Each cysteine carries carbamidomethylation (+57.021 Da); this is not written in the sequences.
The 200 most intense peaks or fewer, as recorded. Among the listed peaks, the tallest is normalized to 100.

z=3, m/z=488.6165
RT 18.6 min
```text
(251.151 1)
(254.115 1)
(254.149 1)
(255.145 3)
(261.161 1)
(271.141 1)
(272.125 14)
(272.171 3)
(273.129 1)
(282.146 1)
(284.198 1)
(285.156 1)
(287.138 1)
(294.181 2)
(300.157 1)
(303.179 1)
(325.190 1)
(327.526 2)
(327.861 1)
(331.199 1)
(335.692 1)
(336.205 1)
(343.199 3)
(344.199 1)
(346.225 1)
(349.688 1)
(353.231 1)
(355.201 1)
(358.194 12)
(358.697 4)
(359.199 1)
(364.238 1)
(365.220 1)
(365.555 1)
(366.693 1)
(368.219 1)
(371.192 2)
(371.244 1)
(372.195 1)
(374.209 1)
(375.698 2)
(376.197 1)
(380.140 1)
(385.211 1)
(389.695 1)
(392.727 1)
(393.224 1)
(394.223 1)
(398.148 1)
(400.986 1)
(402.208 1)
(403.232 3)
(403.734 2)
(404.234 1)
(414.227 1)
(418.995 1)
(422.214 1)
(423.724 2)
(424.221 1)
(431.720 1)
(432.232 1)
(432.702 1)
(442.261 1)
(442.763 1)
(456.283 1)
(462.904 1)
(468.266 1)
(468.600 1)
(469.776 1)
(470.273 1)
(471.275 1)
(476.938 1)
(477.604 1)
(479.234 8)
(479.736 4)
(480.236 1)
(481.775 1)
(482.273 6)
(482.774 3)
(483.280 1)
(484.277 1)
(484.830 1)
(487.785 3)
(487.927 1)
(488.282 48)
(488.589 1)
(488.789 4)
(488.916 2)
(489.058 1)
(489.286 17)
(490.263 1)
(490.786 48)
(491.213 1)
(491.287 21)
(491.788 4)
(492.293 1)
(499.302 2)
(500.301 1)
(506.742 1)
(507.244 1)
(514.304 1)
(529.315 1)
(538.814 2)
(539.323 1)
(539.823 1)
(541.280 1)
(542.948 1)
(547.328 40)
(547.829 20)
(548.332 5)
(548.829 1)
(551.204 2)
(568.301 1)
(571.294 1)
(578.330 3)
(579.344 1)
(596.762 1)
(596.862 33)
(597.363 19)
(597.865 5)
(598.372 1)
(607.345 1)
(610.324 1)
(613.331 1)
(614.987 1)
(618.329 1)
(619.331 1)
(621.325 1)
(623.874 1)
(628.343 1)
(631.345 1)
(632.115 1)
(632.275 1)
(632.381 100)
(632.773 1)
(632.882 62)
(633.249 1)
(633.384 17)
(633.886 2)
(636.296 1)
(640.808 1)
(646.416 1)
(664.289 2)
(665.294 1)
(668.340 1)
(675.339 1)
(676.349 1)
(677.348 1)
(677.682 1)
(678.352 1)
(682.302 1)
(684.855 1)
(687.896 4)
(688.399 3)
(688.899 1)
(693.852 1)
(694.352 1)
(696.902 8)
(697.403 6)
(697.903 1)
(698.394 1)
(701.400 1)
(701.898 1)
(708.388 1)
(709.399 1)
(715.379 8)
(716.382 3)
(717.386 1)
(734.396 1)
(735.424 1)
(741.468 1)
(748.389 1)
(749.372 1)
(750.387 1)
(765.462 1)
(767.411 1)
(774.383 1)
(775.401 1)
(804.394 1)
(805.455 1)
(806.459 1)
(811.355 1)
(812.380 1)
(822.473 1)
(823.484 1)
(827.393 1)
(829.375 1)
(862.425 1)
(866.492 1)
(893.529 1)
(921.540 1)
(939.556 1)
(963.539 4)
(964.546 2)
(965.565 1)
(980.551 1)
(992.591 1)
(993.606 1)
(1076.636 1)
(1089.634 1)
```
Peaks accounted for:
y2 +PR 272.171
y3 +V 371.244
y4 +Q 499.302
y5 +E 628.343
y6++ +R 392.727
y7++ +V 442.261
y8++ +P 490.786
y9++ +L 547.328
y10++ +V 596.862
y11++ +A 632.381
y12++ +E 696.902
b3 +AEA 272.125
b4 +V 371.192
b5 +L 484.277
y2-NH3 255.145
y3-H2O 353.231
y4-NH3 482.273
y6-NH3 767.411
y7-NH3 866.492
y8-NH3 963.539
y9-NH3++ 538.814
y12-H2O++ 687.896
b3-H2O 254.115
a4 343.199
a5 456.283
EAV-H2O internal 282.146
AVL internal 284.198
EAV internal 300.157
QVP internal 325.190
PVREQV internal 709.399
b3 M+1 273.129
b4 M+1 372.195
y7++ M+1 442.763
y4-NH3 M+1 483.280
y8++ M+1 491.287
y8++ M+2 491.788
y8++ M+3 492.293
y4 M+1 500.301
y9++ M+1 547.829
y9++ M+2 548.332
y9++ M+3 548.829
y10++ M+1 597.363
y10++ M+2 597.865
y10++ M+3 598.372
y11++ M+1 632.882
y11++ M+2 633.384
y11++ M+3 633.886
y12-H2O++ M+1 688.399
y12-H2O++ M+2 688.899
y12++ M+1 697.403
y12++ M+2 697.903
y8-NH3 M+1 964.546
What it could be:
1. AEAVLPVREQVPR, probability 99%
Modified residues: none
Mass error: +1.4 ppm
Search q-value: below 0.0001
Organism: Myxococcus xanthus
Order not fixed by the main ion series: P12-R13

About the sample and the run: Taxon: Myxococcus xanthus DK 1622. Experimental condition: strain: DK1622 background; material: cells. Digestion was done with trypsin. MS/MS on Orbitrap Exploris 480, fragmentation by HCD.